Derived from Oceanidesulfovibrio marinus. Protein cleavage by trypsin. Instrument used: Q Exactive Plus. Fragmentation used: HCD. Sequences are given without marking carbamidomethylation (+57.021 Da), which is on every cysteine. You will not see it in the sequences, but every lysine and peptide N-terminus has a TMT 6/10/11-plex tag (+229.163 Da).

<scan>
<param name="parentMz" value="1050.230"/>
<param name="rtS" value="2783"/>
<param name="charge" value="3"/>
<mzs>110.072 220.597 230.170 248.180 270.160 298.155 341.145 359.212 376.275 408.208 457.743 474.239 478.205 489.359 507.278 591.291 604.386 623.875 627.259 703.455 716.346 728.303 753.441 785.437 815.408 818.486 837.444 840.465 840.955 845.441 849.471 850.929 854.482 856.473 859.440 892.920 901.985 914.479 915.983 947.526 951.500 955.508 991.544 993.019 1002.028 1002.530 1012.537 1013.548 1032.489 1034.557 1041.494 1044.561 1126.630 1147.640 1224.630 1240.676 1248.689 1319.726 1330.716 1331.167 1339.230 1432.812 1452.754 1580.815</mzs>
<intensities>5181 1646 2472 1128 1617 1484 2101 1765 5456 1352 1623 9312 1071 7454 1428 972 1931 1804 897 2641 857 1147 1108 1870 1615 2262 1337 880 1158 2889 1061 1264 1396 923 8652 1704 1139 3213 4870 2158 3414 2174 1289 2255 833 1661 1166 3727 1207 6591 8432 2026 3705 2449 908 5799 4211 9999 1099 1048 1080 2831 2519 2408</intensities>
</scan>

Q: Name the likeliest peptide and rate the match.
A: ENQNVVVLNPDQHIATLSEDVDLK
Estimated confidence: good

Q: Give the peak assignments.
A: 376.275: y1 | 489.359: y2 | 604.386: y3 | 703.455: y4 | 818.486: y5 | 947.526: y6 | 1034.557: y7 | 1147.640: y8 | 1248.689: y9 | 1319.726: y10 | 1432.812: y11 | 785.437: y12++ | 849.471: y13++ | 955.508: y15++ | 1012.537: y16++ | 359.212: b1 | 840.465: y13-H2O++ | 840.955: y13-NH3++ | 993.019: b16-NH3++ | 1044.561: prec-NH3+++ | 341.145: int. PDQ | 478.205: int. PDQH | 591.291: int. PDQHI | 110.072: imm H | 230.170: intact tag